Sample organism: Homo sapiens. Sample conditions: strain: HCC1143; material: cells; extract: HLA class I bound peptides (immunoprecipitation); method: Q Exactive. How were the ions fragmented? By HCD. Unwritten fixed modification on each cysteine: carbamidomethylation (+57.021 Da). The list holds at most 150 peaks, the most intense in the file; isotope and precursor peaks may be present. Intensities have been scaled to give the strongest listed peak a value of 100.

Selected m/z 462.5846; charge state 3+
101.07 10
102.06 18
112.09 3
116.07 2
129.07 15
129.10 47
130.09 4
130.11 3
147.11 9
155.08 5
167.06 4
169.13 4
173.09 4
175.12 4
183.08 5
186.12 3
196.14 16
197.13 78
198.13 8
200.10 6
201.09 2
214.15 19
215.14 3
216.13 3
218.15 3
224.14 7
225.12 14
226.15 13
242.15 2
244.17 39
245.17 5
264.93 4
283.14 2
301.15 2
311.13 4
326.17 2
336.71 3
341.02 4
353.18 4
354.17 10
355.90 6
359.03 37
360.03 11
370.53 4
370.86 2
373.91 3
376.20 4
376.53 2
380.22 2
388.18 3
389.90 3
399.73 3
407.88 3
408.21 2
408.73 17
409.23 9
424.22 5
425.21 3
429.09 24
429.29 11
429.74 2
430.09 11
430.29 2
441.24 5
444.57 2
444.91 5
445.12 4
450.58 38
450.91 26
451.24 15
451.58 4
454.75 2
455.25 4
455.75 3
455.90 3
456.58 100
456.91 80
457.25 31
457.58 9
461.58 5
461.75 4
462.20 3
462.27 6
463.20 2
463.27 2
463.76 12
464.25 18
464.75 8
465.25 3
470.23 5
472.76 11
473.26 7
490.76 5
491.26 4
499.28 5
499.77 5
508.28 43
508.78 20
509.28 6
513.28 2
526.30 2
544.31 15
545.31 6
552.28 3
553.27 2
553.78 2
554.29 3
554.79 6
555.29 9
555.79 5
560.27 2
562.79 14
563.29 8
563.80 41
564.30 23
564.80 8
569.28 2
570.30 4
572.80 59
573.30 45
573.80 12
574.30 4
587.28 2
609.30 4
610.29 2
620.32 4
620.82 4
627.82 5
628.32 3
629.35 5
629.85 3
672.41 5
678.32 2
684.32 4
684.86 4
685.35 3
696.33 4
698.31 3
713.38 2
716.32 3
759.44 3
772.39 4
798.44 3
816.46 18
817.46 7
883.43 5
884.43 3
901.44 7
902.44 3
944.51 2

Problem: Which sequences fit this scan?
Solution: QIEAQGSKDGKPK
Confidence: 99%

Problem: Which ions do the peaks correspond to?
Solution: 456.58 [p-H2O 3+] | 456.91 [p-H2O 3+ M+1] | 572.80 [y11 2+] | 129.10 [y1-H2O] | 573.30 [y11 2+ M+1] | 508.28 [y10 2+] | 563.80 [y11-H2O 2+] | 244.17 [y2] | 457.25 [p-H2O 3+ M+2] | 564.30 [y11-H2O 2+ M+1] | 508.78 [y10 2+ M+1] | 214.15 [a2] | 464.25 [y9-NH3 2+] | 816.46 [y8] | 102.06 [immonium E] | 408.73 [y8 2+] | 544.31 [y5] | 562.79 [b11-H2O 2+] | 225.12 [b2-NH3] | 226.15 [y2-H2O] | 573.80 [y11 2+ M+2] | 472.76 [y9 2+] | 429.29 [y4] | 354.17 [b3-NH3] | 101.07 [a1] | 457.58 [p-H2O 3+ M+3] | 147.11 [y1] | 409.23 [y8 2+ M+1] | 564.80 [y11-H2O 2+ M+2] | 563.29 [b11-H2O 2+ M+1] | 464.75 [y9-NH3 2+ M+1] | 817.46 [y8 M+1] | 473.26 [y9 2+ M+1] | 224.14 [b2-H2O] | 509.28 [y10 2+ M+2] | 200.10 [internal AQ] | 545.31 [y5 M+1] | 672.41 [y6] | 424.22 [b4-H2O] | 629.35 [y12 2+] | 499.77 [y10-NH3 2+] | 183.08 [internal EA-H2O] | 499.28 [y10-H2O 2+] | 245.17 [y2 M+1] | 470.23 [b9-H2O 2+] | 609.30 [b6-H2O] | 574.30 [y11 2+ M+3] | 696.33 [b7-H2O] | 353.18 [b3-H2O] | 620.32 [b12 2+] | 620.82 [b12 2+ M+1] | 173.09 [internal EA-CO] | 130.09 [y1-NH3] | 399.73 [y8-H2O 2+] | 425.21 [b4-NH3] | 759.44 [y7] | 629.85 [y12 2+ M+1] | 336.71 [y6 2+] | 216.13 [internal SK] | 130.11 [y1-H2O M+1] | 552.28 [b5-H2O] | 388.18 [internal GSKD] | 465.25 [y9-NH3 2+ M+2] | 215.14 [y4 2+] | 798.44 [y8-H2O] | 186.12 [internal GK] | 380.22 [y7 2+] | 301.15 [internal KDG] | 201.09 [internal EA] | 242.15 [b2] | 430.29 [y4 M+1] | 526.30 [y5-H2O]